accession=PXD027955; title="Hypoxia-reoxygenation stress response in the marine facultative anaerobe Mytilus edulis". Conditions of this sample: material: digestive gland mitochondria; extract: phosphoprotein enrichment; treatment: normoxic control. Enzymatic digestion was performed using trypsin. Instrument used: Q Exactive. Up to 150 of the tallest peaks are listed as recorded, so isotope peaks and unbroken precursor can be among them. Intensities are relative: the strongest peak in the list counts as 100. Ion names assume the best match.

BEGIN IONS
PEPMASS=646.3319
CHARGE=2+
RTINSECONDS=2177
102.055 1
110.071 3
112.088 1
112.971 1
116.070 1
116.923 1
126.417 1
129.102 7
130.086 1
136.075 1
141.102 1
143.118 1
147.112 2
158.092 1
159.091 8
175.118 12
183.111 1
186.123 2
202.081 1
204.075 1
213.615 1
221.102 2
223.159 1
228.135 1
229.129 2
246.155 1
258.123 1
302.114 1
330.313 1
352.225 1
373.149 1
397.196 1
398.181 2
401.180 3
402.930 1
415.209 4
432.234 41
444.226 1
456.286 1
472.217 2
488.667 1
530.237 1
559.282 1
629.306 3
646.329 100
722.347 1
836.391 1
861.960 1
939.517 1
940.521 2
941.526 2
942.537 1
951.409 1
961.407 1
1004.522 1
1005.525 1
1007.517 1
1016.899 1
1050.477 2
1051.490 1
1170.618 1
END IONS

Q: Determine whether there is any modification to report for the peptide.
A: No modifications to list.

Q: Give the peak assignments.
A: 112.088 imm(R-NH3), 136.075 imm(Y), 158.092 y1-NH3, 175.118 y1, 444.226 y4-H2O, 456.286 b4, 559.282 y5, 722.347 y6, 836.391 y7, 951.409 y8, 1050.477 y9, 1051.490 y9 13C

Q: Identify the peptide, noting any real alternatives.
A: KIVDNYPADTR - very likely, 90%

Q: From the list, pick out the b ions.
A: b4.

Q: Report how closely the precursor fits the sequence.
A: -5.9 ppm, based on a calculated m/z of 646.3357.

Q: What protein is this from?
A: ECM29 (MEDL_35031, A0A8S3SUD2), residues 415 to 425 (shared; other genes: 1).

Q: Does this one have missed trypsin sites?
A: 1 left uncut: after K1.